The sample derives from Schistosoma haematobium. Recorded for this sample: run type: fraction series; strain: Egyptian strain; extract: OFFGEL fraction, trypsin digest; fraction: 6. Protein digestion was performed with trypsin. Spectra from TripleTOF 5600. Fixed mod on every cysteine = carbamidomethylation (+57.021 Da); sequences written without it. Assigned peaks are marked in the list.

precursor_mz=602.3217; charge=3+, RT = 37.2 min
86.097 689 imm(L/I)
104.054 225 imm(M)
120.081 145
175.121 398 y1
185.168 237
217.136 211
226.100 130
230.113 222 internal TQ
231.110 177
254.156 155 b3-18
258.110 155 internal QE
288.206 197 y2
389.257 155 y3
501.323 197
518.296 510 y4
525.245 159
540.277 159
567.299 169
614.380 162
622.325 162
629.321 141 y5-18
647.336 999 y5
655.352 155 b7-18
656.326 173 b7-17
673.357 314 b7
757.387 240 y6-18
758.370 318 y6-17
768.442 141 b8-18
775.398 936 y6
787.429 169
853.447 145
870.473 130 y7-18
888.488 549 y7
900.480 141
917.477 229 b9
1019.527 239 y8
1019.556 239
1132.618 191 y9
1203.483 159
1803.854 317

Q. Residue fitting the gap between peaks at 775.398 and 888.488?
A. The spacing of 113.090 matches leucine or isoleucine (L/I), whose residue mass is 113.084.

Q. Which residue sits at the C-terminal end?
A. Arginine, i.e. R.

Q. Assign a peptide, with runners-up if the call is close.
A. LSATQTALMLQEETLR
Assignment confidence: confident

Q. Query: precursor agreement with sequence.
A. Referenced to the computed m/z of 602.3206, the error is +1.8 ppm.

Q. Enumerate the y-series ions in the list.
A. y1, y2, y3, y4, y5, y6, y7, y8 and y9.

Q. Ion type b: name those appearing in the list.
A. b7 and b9.